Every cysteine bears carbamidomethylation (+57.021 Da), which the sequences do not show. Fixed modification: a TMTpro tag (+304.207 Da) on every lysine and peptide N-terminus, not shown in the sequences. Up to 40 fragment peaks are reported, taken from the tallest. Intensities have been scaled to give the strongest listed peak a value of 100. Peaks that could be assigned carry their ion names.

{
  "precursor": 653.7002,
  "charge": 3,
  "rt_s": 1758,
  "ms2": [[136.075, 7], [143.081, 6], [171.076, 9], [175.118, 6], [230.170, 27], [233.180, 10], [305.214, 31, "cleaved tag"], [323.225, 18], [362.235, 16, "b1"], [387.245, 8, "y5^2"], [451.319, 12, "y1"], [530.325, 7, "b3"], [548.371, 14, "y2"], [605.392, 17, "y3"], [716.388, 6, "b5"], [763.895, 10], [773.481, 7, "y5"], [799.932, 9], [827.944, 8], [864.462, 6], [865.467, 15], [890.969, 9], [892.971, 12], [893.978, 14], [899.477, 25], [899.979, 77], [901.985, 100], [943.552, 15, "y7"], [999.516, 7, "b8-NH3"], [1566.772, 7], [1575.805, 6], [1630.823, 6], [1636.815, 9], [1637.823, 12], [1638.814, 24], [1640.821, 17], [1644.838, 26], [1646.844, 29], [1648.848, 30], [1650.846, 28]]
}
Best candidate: GPAGERGSP[Oxidation]GPAGPK
Estimated confidence: likely
Runners-up: nothing close
Observed mass: 1958.079 Da

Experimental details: Organism(s): Homo sapiens. enzyme=trypsin. Setup: Orbitrap Exploris 480, HCD.